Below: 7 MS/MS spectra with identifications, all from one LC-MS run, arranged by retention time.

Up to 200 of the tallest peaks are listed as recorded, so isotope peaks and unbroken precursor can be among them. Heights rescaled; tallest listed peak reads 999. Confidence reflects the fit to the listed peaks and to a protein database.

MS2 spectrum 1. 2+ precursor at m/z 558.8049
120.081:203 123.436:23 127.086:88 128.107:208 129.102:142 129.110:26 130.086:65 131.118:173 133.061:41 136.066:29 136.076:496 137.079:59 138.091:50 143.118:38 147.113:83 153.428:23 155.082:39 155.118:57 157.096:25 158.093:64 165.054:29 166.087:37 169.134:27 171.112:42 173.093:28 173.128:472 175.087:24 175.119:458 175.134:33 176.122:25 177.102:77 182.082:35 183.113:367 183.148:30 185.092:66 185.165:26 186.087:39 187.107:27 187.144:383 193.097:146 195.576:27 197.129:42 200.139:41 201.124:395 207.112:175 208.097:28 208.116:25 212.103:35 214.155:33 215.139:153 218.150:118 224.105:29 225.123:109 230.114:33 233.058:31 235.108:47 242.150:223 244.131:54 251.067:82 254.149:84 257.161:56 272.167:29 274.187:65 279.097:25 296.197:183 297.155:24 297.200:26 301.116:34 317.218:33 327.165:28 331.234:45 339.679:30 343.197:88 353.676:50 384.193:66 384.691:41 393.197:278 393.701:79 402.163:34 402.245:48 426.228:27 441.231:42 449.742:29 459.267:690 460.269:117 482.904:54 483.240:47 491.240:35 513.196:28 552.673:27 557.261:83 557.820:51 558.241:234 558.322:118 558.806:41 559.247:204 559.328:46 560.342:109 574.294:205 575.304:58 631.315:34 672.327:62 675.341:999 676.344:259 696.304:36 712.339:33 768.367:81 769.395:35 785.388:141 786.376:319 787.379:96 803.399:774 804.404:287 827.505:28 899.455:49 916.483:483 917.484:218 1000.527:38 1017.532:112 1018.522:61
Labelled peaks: [(675.341, "y6"), (803.399, "y7"), (459.267, "y4"), (916.483, "y8"), (173.128, "a2"), (175.119, "y1"), (201.124, "b2"), (187.144, "int. TL-CO"), (183.113, "b2-H2O"), (786.376, "y7-NH3"), (804.404, "y7+i"), (393.197, "y7-H2O(2+)"), (676.344, "y6+i"), (242.150, "int. LQ"), (917.484, "y8+i"), (574.294, "y5"), (296.197, "b3-H2O"), (215.139, "int. TL"), (785.388, "y7-H2O"), (460.269, "y4+i"), (1017.532, "y9"), (787.379, "y7-NH3+i"), (343.197, "int. TLQ"), (393.701, "y7-H2O(2+)+i"), (274.187, "y2"), (158.093, "y1-NH3"), (257.161, "y2-NH3"), (899.455, "y8-NH3"), (402.245, "y3"), (197.129, "int. TL-H2O"), (558.806, "prec(2+)"), (186.087, "int. GQ"), (212.103, "int. QT-H2O"), (402.163, "int. QTDG"), (301.116, "int. DGQ"), (230.114, "int. QT"), (214.155, "int. LQ-CO"), (449.742, "y8-H2O(2+)"), (297.200, "b3-H2O+i"), (176.122, "y1+i")]
Assignment: VTLQTDGQVR - confident, 99%
Monoisotopic mass: 1115.5935 Da
Matched intensity: 61%

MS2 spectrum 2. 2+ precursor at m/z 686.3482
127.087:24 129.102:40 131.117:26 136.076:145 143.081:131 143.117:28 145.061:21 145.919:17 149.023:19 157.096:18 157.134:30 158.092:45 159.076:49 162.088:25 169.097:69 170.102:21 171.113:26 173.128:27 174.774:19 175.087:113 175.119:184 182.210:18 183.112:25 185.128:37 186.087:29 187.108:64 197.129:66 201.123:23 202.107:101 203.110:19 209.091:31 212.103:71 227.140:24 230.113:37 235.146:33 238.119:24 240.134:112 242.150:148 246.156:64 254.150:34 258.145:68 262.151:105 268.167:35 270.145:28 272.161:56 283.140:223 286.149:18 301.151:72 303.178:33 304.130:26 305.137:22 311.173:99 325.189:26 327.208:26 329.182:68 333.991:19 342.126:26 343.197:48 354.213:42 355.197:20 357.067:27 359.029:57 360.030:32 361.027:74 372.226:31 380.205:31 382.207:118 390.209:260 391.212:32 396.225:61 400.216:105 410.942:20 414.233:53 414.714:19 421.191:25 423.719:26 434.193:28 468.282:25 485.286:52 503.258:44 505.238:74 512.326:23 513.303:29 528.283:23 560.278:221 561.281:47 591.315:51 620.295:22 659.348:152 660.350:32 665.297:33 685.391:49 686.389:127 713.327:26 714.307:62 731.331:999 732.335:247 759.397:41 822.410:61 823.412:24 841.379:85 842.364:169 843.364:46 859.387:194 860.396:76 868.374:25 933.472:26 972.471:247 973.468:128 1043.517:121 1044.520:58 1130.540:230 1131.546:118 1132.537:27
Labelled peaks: [(731.331, "y6"), (390.209, "y3"), (732.335, "y6+i"), (972.471, "y8"), (1130.540, "y10"), (859.387, "y7"), (175.119, "y1"), (842.364, "y7-NH3"), (242.150, "b3"), (143.081, "b2"), (973.468, "y8+i"), (1043.517, "y9"), (382.207, "b5-H2O"), (1131.546, "y10+i"), (240.134, "int. AVS-H2O"), (400.216, "b5"), (311.173, "b4-H2O"), (841.379, "y7-H2O"), (860.396, "y7+i"), (505.238, "y4"), (169.097, "int. VS-H2O"), (329.182, "b4"), (258.145, "int. AVS"), (187.108, "int. VS"), (714.307, "y6-NH3"), (1044.520, "y9+i"), (272.161, "int. SAL"), (159.076, "int. SA"), (843.364, "y7-NH3+i"), (158.092, "y1-NH3"), (185.128, "int. AL"), (254.150, "int. SAL-H2O"), (303.178, "y2"), (391.212, "y3+i"), (372.226, "a5"), (157.134, "int. AL-CO"), (513.303, "b6"), (143.117, "int. AV-CO"), (342.126, "int. PED"), (713.327, "y6-H2O"), (171.113, "int. AV"), (421.191, "y7-H2O(2+)"), (170.102, "int. VS-H2O+i"), (286.149, "y2-NH3")]
Assignment: AAVSALQPEDSQR - confident, 99%
Monoisotopic mass: 1370.6790 Da
Matched intensity: 60%

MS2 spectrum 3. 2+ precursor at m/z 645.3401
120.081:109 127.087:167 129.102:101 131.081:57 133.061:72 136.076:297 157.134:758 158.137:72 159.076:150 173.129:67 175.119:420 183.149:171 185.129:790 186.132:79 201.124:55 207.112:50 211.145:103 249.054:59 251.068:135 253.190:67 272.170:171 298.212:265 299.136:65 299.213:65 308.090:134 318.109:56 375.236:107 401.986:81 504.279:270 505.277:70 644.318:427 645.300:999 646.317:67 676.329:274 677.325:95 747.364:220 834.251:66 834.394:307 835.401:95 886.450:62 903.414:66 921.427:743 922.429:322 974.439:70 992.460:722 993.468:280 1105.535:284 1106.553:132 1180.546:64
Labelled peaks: [(185.129, "b2"), (157.134, "a2"), (921.427, "y9"), (992.460, "y10"), (175.119, "y1"), (922.429, "y9+i"), (834.394, "y8"), (993.468, "y10+i"), (676.329, "y6"), (504.279, "y4"), (298.212, "b3"), (747.364, "y7"), (159.076, "int. AS"), (375.236, "y3"), (835.401, "y8+i"), (186.132, "b2+i"), (158.137, "a2+i"), (173.129, "int. TV-CO"), (903.414, "y9-H2O"), (299.213, "b3+i"), (131.081, "int. AS-CO"), (201.124, "int. TV")]
Assignment: AIIASSAGDETVR - confident, 99%
Monoisotopic mass: 1288.6623 Da
Matched intensity: 60%

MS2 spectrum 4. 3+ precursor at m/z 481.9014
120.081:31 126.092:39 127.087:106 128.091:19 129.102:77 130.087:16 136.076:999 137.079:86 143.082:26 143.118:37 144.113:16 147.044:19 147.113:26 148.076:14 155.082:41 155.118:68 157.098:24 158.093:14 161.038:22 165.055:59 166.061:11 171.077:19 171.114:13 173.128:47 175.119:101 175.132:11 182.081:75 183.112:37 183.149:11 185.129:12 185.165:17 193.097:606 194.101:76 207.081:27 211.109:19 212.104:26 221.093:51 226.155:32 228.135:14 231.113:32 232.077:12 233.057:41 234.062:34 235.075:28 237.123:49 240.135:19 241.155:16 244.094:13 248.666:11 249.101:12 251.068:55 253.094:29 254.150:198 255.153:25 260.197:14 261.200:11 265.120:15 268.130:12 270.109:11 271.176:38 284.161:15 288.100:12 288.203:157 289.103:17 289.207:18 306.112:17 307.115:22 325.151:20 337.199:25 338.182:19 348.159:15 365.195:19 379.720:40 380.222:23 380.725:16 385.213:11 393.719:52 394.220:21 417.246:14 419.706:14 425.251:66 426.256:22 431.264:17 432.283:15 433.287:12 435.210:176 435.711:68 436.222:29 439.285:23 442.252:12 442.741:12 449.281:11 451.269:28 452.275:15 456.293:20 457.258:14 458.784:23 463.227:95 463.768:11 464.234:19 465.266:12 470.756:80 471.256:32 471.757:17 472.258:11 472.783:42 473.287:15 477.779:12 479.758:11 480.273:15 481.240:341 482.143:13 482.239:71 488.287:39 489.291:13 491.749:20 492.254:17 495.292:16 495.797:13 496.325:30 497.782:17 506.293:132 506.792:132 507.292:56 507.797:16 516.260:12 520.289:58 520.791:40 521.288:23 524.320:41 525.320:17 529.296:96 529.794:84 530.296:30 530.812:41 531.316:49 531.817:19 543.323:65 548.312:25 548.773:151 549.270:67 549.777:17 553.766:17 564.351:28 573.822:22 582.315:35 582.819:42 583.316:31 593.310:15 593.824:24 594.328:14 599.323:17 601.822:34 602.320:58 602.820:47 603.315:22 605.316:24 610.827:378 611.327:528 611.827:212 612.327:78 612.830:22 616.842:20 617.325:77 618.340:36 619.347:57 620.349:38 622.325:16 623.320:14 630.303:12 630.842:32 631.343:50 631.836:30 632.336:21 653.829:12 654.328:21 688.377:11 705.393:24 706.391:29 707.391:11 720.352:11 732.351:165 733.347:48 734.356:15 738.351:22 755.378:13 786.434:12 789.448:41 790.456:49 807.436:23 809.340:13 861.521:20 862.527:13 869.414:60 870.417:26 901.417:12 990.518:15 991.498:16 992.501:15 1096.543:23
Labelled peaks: [(435.210, "y7(2+)"), (732.351, "y6"), (288.203, "y2"), (548.773, "y10(2+)"), (175.119, "y1"), (617.325, "y5"), (435.711, "y7(2+)+i"), (549.270, "y10(2+)+i"), (869.414, "y7"), (488.287, "y4"), (271.176, "y2-NH3"), (235.075, "b2"), (207.081, "a2"), (870.417, "y7+i"), (605.316, "y11(2+)"), (1096.543, "y10"), (491.749, "y8(2+)"), (171.077, "b2-CH4SO"), (289.207, "y2+i"), (492.254, "y8(2+)+i"), (348.159, "b3"), (284.161, "b3-CH4SO"), (158.093, "y1-NH3"), (417.246, "y3"), (489.291, "y4+i")]
Assignment: M[+15.9949]SLGGLHDEAEIR - confident, 99%
Monoisotopic mass: 1442.6824 Da
Matched intensity: 14%

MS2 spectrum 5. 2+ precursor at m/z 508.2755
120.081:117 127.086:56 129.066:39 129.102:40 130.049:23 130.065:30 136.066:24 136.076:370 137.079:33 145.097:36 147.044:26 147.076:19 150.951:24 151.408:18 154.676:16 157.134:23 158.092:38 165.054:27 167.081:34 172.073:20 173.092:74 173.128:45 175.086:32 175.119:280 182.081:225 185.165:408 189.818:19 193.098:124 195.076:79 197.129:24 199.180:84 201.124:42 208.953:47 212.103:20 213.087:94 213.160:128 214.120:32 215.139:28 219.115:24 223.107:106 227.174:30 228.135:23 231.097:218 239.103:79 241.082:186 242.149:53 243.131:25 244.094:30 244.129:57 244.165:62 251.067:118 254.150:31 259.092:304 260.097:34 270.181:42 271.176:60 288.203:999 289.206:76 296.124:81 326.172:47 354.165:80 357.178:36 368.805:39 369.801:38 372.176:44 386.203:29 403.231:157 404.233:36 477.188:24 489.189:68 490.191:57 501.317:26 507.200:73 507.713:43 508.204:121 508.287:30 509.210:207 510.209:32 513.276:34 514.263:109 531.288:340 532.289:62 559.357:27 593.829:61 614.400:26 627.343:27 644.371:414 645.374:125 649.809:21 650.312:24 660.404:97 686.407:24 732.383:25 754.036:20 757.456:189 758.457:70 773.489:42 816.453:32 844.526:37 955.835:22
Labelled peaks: [(288.203, "y2"), (644.371, "y5"), (531.288, "y4"), (259.092, "b2"), (175.119, "y1"), (231.097, "a2"), (757.456, "y6"), (241.082, "b2-H2O"), (403.231, "y3"), (645.374, "y5+i"), (514.263, "y4-NH3"), (199.180, "int. IL-CO"), (354.165, "b3-H2O"), (289.206, "y2+i"), (758.457, "y6+i"), (532.289, "y4+i"), (271.176, "y2-NH3"), (242.149, "int. LQ"), (372.176, "b3"), (158.092, "y1-NH3"), (404.233, "y3+i"), (357.178, "int. LQD"), (513.276, "y4-H2O"), (260.097, "b2+i"), (244.094, "int. QD"), (227.174, "int. IL"), (386.203, "y3-NH3"), (627.343, "y5-NH3")]
Assignment: EEILQDIR - confident, 99%
Monoisotopic mass: 1014.5346 Da
Matched intensity: 49%

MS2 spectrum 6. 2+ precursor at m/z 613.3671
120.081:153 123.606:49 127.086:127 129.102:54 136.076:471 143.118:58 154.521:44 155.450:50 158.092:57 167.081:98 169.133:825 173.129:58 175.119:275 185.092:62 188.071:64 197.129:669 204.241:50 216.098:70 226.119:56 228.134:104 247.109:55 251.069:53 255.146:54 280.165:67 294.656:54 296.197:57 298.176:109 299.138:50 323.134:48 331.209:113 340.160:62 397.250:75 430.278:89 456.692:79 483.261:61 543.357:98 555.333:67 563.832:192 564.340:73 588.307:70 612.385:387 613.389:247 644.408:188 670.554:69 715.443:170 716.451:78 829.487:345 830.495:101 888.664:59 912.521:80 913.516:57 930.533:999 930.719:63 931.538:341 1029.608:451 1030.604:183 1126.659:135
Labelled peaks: [(930.533, "y9"), (169.133, "a2"), (197.129, "b2"), (1029.608, "y10"), (829.487, "y8"), (931.538, "y9+i"), (175.119, "y1"), (563.832, "y11(2+)"), (644.408, "y6"), (1030.604, "y10+i"), (715.443, "y7"), (1126.659, "y11"), (331.209, "y3"), (298.176, "int. PVT"), (830.495, "y8+i"), (543.357, "y5"), (430.278, "y4"), (912.521, "y9-H2O"), (716.451, "y7+i"), (397.250, "b4"), (216.098, "int. TN"), (280.165, "int. PVT-H2O"), (296.197, "b3"), (158.092, "y1-NH3")]
Assignment: VPVTNATLVGVR - confident, 99%
Monoisotopic mass: 1224.7190 Da
Matched intensity: 65%

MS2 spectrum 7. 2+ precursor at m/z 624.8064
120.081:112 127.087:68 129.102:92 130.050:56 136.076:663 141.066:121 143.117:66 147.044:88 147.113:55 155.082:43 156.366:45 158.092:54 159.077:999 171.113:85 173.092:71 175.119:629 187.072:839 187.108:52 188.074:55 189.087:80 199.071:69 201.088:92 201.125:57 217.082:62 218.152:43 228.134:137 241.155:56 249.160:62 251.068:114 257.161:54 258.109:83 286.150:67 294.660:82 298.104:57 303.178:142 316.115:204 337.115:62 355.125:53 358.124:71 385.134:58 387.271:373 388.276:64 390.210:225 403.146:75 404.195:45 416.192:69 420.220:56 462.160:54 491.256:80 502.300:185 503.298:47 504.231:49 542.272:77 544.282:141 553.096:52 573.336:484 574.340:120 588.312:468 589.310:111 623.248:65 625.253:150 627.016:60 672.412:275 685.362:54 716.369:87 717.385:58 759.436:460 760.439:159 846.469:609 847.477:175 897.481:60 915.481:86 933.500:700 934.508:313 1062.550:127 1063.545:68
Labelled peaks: [(159.077, "a2"), (187.072, "b2"), (933.500, "y9"), (175.119, "y1"), (846.469, "y8"), (573.336, "y5"), (759.436, "y7"), (387.271, "y3"), (934.508, "y9+i"), (316.115, "b3"), (502.300, "y4"), (847.477, "y8+i"), (760.439, "y7+i"), (1062.550, "y10"), (574.340, "y5+i"), (201.088, "int. AE"), (171.113, "int. VA"), (189.087, "int. ES-CO"), (403.146, "b4"), (173.092, "int. AE-CO"), (199.071, "int. ES-H2O"), (1063.545, "y10+i"), (143.117, "int. VA-CO"), (388.276, "y3+i"), (217.082, "int. ES"), (385.134, "b4-H2O"), (298.104, "b3-H2O"), (188.074, "b2+i"), (257.161, "y2-NH3"), (158.092, "y1-NH3"), (187.108, "int. SV")]
Assignment: DAESSSVADLVR - confident, 99%
Monoisotopic mass: 1247.5994 Da
Matched intensity: 61%

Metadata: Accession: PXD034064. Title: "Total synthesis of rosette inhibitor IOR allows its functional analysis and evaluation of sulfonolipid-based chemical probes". The study examines the function and protein binding partners of the bacterial sulfonolipid IOR-1A, an inhibitor of rosette formation in the choanoflagellate Salpingoeca rosetta. Synthetic photoaffinity IOR probes were applied to live cells or lysates of S. rosetta and of the bacteria Algoriphagus machipongonensis and Echinicola pacifica. After UV crosslinking, probe-bound proteins were enriched and identified by chemical proteomics. The protease used was trypsin.